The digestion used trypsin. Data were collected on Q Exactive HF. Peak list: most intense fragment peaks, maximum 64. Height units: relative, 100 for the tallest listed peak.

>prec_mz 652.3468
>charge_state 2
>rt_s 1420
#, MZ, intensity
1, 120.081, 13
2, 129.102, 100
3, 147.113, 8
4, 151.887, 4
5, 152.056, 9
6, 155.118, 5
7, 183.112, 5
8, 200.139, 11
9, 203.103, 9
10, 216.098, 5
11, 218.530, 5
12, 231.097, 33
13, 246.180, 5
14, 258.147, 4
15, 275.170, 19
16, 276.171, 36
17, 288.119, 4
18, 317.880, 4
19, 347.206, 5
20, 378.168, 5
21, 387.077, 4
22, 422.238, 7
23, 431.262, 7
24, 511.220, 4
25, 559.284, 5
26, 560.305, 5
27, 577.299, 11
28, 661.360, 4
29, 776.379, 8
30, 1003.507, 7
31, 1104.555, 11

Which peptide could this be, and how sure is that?
AKTNLDTEGQVK, probability 0.99

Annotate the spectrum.
129.10 -> y1-H2O, 147.11 -> y1, 183.11 -> b2-NH3, 200.14 -> b2, 246.18 -> y2, 288.12 -> int(TEG), 431.26 -> y4, 560.31 -> y5, 776.38 -> y7, 1003.51 -> y9, 1104.56 -> y10